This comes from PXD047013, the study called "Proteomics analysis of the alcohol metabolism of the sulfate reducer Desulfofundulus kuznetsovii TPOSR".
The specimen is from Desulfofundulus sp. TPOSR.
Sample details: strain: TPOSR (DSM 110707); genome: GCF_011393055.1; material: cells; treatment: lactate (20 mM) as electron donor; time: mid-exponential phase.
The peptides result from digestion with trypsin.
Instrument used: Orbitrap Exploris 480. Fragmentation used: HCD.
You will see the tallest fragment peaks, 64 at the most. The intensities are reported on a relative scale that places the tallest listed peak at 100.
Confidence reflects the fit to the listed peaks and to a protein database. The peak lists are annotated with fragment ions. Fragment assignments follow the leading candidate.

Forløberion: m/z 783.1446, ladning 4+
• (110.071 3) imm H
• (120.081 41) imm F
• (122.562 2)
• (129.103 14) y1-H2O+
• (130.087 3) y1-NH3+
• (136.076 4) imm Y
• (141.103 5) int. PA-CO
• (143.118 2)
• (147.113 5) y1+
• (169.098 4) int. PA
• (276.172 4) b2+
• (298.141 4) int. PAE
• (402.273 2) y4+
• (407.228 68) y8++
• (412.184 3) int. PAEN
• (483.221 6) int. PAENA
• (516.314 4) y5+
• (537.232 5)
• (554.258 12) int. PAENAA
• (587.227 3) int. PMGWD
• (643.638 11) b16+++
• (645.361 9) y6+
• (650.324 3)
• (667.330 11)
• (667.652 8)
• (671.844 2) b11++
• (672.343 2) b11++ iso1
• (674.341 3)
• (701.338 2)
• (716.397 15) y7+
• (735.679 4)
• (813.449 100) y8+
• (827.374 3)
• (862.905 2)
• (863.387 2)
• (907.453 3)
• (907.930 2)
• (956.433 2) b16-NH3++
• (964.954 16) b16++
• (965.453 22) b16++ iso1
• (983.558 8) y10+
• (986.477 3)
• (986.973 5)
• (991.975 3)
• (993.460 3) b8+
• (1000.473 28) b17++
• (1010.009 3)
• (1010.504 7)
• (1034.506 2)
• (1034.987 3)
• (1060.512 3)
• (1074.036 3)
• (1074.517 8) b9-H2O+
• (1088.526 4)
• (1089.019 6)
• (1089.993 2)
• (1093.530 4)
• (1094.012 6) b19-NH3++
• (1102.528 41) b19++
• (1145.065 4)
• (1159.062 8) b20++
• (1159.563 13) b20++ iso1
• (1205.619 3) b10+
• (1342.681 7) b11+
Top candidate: FKTMQGYHVLHPMGWDAFGLPAENAAIK
Assignment confidence: 99%
Runners-up: none
Modified residues: none | Precursor error: +4.1 ppm | Intensity explained: 82% | Bonds covered: 14 of 27 | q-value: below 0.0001 | Protein: Leucine--tRNA ligase (leuS, A0A1M6FH36) | Residues: 114-141 | Measured neutral mass: 3128.549 Da